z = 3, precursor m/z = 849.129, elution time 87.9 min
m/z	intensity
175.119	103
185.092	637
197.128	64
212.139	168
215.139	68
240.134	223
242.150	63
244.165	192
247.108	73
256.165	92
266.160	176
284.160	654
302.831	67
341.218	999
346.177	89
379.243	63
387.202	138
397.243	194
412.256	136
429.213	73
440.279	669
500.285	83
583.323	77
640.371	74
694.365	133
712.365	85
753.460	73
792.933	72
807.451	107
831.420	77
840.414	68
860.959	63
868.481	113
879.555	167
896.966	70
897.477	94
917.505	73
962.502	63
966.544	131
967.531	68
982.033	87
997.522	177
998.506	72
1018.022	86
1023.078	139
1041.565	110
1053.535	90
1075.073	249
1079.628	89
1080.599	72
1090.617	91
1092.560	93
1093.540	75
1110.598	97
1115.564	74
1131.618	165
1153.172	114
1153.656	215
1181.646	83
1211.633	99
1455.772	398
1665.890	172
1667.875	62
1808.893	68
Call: [Acetyl]-AAVLWELHKPFTIEDIEVAPPK
Conf.: fairly high, 85%
PTMs: acetylation on the N-terminus | Theoretical neutral mass: 2544.3628 Da | Share of listed intensity explained: 61% | Source protein: Alcohol dehydrogenase 1 (Adh1, P00329) | Protein positions: 12-33 | Organism: Mus musculus | Order taken from the database: A1-A2, P10-F11, P21-K22
What each peak is:
175.119	103	?
185.092	637	b2
197.128	64	int. TI-H2O
212.139	168	?
215.139	68	int. TI
240.134	223	?
242.150	63	?
244.165	192	y2
247.108	73	?
256.165	92	y5^2
266.160	176	int. HK
284.160	654	b3
302.831	67	?
341.218	999	y3
346.177	89	int. PFT
379.243	63	int. LHK
387.202	138	?
397.243	194	b4
412.256	136	y4
429.213	73	int. LWE
440.279	669	?
500.285	83	?
583.323	77	b5
640.371	74	y6
694.365	133	b6-H2O
712.365	85	b6
753.460	73	y7
792.933	72	?
807.451	107	b7-H2O
831.420	77	?
840.414	68	?
860.959	63	y15^2
868.481	113	y8
879.555	167	?
896.966	70	b15^2
897.477	94	?
917.505	73	y16^2
962.502	63	b8
966.544	131	?
967.531	68	?
982.033	87	y17^2
997.522	177	y9
998.506	72	?
1018.022	86	b17^2
1023.078	139	?
1041.565	110	?
1053.535	90	?
1075.073	249	y18^2
1079.628	89	?
1080.599	72	?
1090.617	91	b9
1092.560	93	?
1093.540	75	?
1110.598	97	y10
1115.564	74	?
1131.618	165	y19^2
1153.172	114	?
1153.656	215	?
1181.646	83	?
1211.633	99	y11
1455.772	398	y13
1665.890	172	?
1667.875	62	?
1808.893	68	?

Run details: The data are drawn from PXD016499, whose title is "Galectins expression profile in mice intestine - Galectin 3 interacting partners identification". Organism(s): Mus musculus. Conditions of this sample: strain: C57BL/6; material: jejunum enterocytes. Enzymatic digestion was performed using trypsin. Fragmentation mode: HCD.